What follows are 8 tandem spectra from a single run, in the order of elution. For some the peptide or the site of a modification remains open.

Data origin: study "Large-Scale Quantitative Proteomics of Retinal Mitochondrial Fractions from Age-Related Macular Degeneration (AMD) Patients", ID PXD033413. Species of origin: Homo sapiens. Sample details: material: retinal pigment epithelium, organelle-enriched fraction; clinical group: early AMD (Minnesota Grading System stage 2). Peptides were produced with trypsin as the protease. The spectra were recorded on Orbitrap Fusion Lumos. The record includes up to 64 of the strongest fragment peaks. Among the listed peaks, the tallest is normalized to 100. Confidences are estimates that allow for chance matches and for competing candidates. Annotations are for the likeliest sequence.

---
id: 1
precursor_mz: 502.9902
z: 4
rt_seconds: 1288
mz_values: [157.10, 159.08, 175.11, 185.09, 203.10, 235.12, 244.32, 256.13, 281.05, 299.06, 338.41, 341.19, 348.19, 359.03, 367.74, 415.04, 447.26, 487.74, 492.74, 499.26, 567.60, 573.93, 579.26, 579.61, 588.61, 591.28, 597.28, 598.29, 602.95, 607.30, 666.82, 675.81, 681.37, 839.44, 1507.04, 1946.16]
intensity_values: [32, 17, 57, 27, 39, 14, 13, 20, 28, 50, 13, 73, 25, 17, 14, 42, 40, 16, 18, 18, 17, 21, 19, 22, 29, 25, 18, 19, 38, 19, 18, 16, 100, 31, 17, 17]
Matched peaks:
- internal-SA, 159.08
- a2, 175.11
- b2-H2O, 185.09
- b2, 203.10
- internal-PH, 235.12
- b3-H2O, 256.13
- y7^2, 341.19
- y4, 348.19
- y5, 447.26
- y11^2, 499.26
- y17^3, 579.26
- y13-H2O^2, 598.29
- y18^3, 602.95
- y13^2, 607.30
- y14-H2O^2, 666.82
- y7, 681.37
- y9, 839.44
Candidate: TTANRN[Deamidated]HTDSAGTPHVSGGK (prob. 50%); alternatively TTAN[Deamidated]RNHTDSAGTPHVSGGK (prob. 40%)
Taxon: Homo sapiens
Neutral mass: 2007.932 Da

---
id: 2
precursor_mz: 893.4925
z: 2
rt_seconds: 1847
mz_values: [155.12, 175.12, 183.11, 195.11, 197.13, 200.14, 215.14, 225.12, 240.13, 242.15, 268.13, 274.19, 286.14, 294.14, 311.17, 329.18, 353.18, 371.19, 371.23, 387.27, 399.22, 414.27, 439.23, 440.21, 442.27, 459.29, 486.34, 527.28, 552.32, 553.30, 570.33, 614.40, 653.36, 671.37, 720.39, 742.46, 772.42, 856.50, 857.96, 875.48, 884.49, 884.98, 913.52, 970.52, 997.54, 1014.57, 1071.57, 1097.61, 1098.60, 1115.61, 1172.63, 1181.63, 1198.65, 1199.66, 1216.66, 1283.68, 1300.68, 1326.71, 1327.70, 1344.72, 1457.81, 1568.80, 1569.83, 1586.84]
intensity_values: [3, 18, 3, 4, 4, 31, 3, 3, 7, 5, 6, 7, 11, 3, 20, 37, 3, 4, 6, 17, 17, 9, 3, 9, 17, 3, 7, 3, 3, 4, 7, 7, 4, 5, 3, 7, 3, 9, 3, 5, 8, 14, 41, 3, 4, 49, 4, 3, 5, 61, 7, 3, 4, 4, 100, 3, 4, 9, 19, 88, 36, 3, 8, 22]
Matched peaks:
- y1, 175.12
- b2-NH3, 183.11
- b2, 200.14
- internal-IQ, 242.15
- y2, 274.19
- b3-H2O, 311.17
- b3, 329.18
- y3, 387.27
- a4, 414.27
- b4, 442.27
- y4, 486.34
- b5-H2O, 552.32
- b5-NH3, 553.30
- b5, 570.33
- y5, 614.40
- b6-H2O, 653.36
- b6, 671.37
- y6, 742.46
- b7, 772.42
- y7, 856.50
- prec-H2O^2, 884.49
- prec-NH3^2, 884.98
- y8, 913.52
- y9-NH3, 997.54
- y9, 1014.57
- y10-H2O, 1097.61
- y10, 1115.61
- y11-H2O, 1198.65
- y11-H2O isotope, 1199.66
- y11, 1216.66
- y12-H2O, 1326.71
- y12-NH3, 1327.70
- y12, 1344.72
- y13, 1457.81
- y14-NH3, 1569.83
- y14, 1586.84
Candidate: AKEIQTTTGNQQVLVR (prob. 99%)
Modifications: none
Formula: C75H132N24O26
Taxon: Homo sapiens
Neutral mass: 1784.970 Da
Termini: one end was not made by the enzyme

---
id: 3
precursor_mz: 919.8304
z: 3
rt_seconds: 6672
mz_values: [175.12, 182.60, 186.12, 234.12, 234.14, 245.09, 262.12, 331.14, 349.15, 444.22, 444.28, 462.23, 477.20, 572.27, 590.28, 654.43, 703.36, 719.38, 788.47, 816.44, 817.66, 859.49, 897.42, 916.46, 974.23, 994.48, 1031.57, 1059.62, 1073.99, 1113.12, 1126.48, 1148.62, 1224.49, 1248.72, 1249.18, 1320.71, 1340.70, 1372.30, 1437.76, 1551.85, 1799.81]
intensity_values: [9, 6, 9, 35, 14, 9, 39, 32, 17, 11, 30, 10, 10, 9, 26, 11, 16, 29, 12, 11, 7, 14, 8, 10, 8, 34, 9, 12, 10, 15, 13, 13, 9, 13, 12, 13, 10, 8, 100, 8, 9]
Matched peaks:
- a2, 234.12
- y2, 234.14
- b2-NH3, 245.09
- b2, 262.12
- b3-H2O, 331.14
- b3, 349.15
- b4-H2O, 444.22
- y4, 444.28
- b4, 462.23
- y13^2, 719.38
- y7, 816.44
- y18^2, 1031.57
- y19^2, 1113.12
- y20^2, 1148.62
- b11, 1320.71
- y12, 1340.70
- y13, 1437.76
Candidate: NFSIAYNIVK[Carbamidomethyl]IPPLQADKEDPISK (prob. 35%)
Neutral mass: 2756.469 Da

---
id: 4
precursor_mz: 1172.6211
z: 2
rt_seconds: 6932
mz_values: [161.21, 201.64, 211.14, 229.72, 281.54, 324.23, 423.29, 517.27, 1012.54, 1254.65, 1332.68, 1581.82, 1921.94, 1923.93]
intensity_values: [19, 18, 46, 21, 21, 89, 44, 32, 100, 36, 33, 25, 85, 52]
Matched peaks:
- b2, 211.14
- b3, 324.23
- b4, 423.29
- y5, 517.27
- y10, 1012.54
- y12, 1254.65
- b13, 1332.68
- y19, 1921.94
Candidate: PLLVPDEGPTALEPPTSIPSASR (prob. 90%)
Modifications: none
Formula: C104H170N26O35
Taxon: Homo sapiens
Neutral mass: 2343.228 Da

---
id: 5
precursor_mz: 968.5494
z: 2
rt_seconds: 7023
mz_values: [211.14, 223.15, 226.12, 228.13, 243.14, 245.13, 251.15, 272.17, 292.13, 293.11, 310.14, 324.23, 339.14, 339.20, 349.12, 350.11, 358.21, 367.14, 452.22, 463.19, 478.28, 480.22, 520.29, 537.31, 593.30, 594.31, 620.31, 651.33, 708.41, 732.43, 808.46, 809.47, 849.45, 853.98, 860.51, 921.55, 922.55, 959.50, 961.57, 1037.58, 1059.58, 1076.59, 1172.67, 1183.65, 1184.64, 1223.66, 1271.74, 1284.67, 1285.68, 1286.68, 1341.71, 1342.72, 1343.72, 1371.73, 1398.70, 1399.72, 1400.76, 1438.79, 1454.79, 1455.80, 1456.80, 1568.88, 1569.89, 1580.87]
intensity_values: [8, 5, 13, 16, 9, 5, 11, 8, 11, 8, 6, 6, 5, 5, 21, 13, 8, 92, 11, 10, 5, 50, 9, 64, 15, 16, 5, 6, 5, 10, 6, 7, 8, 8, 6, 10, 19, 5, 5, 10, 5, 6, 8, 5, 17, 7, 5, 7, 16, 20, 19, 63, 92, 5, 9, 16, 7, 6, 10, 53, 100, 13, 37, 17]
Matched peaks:
- b2, 228.13
- y2-H2O, 292.13
- y2-NH3, 293.11
- y2, 310.14
- b3-NH3, 339.20
- y6, 732.43
- b7, 860.51
- y8, 961.57
- y10, 1223.66
- y13, 1580.87
Candidate: LNKPFLFDTKPLIVQY (prob. 90%)
Modifications: none
Formula: C95H146N20O23
Taxon: Homo sapiens
Neutral mass: 1935.084 Da
Termini: one end was not made by the enzyme

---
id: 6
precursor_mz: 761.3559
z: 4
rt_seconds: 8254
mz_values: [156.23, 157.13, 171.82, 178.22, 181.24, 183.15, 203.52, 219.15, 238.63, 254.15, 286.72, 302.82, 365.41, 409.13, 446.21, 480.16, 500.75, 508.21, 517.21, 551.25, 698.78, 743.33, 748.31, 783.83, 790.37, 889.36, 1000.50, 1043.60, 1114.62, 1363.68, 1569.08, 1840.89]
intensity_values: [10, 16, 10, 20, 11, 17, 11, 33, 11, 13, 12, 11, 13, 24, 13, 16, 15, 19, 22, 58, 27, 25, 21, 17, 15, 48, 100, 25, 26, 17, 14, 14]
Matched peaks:
- y8^2, 500.75
- internal-PTPD[Dehydrated]D, 508.21
- b12^2, 698.78
- b13^2, 748.31
- b14^2, 783.83
- y6, 790.37
- b7, 889.36
- y8, 1000.50
- y11, 1363.68
- y16-H2O, 1840.89
Candidate: C[Carbamidomethyl]VEHAYEPTPD[Dehydrated]DVAISYLPLAHMFER (prob. 15%); alternatively C[Carbamidomethyl]VEHAYEPTPDD[Dehydrated]VAISYLPLAHMFER (prob. 15%); alternatively C[Carbamidomethyl]VEHAYEPT[Dehydrated]PDDVAISYLPLAHMFER (prob. 5%)
Too few site-determining ions to place the modification firmly.
Neutral mass: 3041.394 Da

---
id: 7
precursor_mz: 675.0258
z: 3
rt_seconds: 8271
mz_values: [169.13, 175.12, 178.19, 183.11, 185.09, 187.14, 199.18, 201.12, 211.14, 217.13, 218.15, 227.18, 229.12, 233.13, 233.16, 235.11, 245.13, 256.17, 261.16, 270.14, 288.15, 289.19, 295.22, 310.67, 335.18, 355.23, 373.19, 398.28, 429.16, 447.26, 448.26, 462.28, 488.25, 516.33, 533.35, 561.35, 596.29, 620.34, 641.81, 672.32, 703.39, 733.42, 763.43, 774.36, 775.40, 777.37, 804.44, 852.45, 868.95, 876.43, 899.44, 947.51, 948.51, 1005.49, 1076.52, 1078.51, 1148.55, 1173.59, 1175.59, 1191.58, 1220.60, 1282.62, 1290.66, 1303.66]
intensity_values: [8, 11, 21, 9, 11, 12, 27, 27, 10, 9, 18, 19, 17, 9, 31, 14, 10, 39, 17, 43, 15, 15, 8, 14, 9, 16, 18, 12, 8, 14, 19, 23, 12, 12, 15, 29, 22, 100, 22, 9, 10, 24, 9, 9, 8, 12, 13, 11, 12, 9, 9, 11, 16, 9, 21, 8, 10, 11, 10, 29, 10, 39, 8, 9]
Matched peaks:
- y2-NH3, 201.12
- y2, 218.15
- internal-VGV, 256.17
- b3-H2O, 270.14
- b3, 288.15
- y3, 289.19
- y6^2, 310.67
- internal-VGVV, 355.23
- y6, 620.34
- y12^2, 641.81
- y7, 733.42
- b12, 1191.58
- y12, 1282.62
- b13, 1290.66
Candidate: SSLVGVVVPDTDVLPSFAAK with a sodium ion in place of a proton (+21.982 Da) (unlocalised) (prob. 40%)
Neutral mass: 2022.056 Da

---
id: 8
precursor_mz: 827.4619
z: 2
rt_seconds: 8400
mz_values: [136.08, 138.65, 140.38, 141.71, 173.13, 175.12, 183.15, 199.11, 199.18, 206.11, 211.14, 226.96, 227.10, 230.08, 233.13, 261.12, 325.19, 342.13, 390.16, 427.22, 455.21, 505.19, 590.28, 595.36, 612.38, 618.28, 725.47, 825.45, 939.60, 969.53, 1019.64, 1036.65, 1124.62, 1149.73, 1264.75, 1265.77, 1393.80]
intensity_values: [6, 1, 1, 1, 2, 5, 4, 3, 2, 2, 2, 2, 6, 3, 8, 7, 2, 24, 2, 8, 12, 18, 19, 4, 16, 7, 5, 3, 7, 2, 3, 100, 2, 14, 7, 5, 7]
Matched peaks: none made
Candidate: unassigned
Neutral mass: 1652.909 Da